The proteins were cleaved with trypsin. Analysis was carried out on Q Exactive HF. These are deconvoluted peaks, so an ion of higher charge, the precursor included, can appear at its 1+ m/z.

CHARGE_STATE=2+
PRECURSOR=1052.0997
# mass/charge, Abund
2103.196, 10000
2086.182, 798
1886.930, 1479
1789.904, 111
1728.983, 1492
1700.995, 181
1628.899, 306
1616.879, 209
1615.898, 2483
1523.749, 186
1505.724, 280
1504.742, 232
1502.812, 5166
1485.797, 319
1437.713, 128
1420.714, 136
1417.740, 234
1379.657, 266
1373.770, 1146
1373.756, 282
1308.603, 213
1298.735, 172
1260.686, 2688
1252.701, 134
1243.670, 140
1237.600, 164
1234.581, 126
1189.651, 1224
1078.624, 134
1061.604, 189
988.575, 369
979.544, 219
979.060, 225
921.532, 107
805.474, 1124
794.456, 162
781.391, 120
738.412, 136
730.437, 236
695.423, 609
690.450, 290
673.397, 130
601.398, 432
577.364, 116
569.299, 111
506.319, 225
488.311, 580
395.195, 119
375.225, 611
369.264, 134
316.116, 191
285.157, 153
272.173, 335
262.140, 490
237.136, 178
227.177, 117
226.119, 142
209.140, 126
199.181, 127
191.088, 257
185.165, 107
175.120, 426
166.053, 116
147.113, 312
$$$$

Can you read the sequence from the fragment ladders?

Precursor m/z 1052.0997 at 2+ works out to 2102.185 Da neutral mass.

y series from the C-terminal end, starting value H2O + H+ (19.018):
y1 147.113: +128.095 = K
y2 262.140: +115.027 = D
y3 375.225: +113.085 = L/I
y4 488.311: +113.086 = L/I
y5 601.398: +113.087 = L/I
y6 730.437: +129.039 = E
y 1298.735: +568.298 = residues not identified by this step
What is left from the last y ion to MH+: 804.46 = residues not identified by this step

b ladder (N-terminus first), start = proton (1.007):
b 369.264: +368.257 = residues not identified by this step
b 506.319: +137.055 = H
b 577.364: +71.045 = A
b 690.450: +113.086 = L/I
b 805.474: +115.024 = D
b 1061.604: +256.130 = a gap consistent with Q + Q
b 1189.651: +128.047 = Q
b 1260.686: +71.035 = A
b 1373.770: +113.084 = L/I
b 1502.812: +129.042 = E
b 1615.898: +113.086 = L/I
b 1728.983: +113.085 = L/I
Gap between the last b ion and the whole peptide (MH+, less water): 356.20 = residues not identified by this step

Together the steps give <gap 368.257>HALD<gap 256.130>QALELLLDK, with each open stretch written as its mass. I and L are not distinguished.

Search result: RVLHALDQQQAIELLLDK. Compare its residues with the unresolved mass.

RVL weighs 368.254, for the gap of 368.257.
QQ weighs 256.117, for the gap of 256.130.
The whole peptide comes to 2102.185 Da, against 2102.185 measured.

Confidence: 0.99
Fragment annotation: 147.113 y1; 262.140 y2; 375.225 y3; 488.311 y4; 601.398 y5; 730.437 y6; 1298.735 y11; 369.264 b3; 506.319 b4; 577.364 b5; 690.450 b6; 805.474 b7; 1061.604 b9; 1189.651 b10; 1260.686 b11; 1373.770 b12; 1502.812 b13; 1615.898 b14; 1728.983 b15; 921.532 b16(2+); 979.060 b17(2+); 1243.670 b11-17; 1485.797 b13-17; 1700.995 a15; 2103.196 precursor; 199.181 internal-LL-28; 227.177 internal-LL